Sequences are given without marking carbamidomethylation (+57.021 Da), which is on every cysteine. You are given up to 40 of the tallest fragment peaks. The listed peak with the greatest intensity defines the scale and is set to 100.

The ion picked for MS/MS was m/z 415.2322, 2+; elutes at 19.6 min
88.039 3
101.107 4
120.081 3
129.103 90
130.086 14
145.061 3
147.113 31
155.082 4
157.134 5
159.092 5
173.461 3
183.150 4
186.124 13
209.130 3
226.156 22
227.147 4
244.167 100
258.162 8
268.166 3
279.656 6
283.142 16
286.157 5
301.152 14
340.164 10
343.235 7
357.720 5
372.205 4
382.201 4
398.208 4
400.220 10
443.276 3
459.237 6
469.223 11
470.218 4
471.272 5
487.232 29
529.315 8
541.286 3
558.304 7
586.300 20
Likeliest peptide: DGKWVPK
Estimated probability: 99%
Other possibilities: none close
Modifications: none | Molecular formula: C39H60N10O10 | Intensity explained: 85%
Explained peaks:
88.039 3 a1
101.107 4 imm. K
120.081 3 none
129.103 90 y1-H2O
130.086 14 y1-NH3
145.061 3 a2
147.113 31 y1
155.082 4 none
157.134 5 none
159.092 5 imm. W
173.461 3 none
183.150 4 none
186.124 13 int. GK
209.130 3 none
226.156 22 y2-H2O
227.147 4 none
244.167 100 y2
258.162 8 int. WV-CO
268.166 3 none
279.656 6 none
283.142 16 b3-H2O
286.157 5 int. WV
301.152 14 b3
340.164 10 none
343.235 7 y3
357.720 5 y6 2+
372.205 4 int. GKW
382.201 4 none
398.208 4 none
400.220 10 none
443.276 3 none
459.237 6 a4
469.223 11 b4-H2O
470.218 4 none
471.272 5 int. GKWV
487.232 29 b4
529.315 8 y4
541.286 3 none
558.304 7 a5
586.300 20 b5

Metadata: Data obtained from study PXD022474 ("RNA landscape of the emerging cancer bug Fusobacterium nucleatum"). Sample origin: Fusobacterium nucleatum subsp. nucleatum ATCC 23726. Recorded for this sample: strain: ATCC 23726. Proteins were subjected to digestion with trypsin. Tandem mass spectra were obtained on Orbitrap Fusion by means of HCD fragmentation.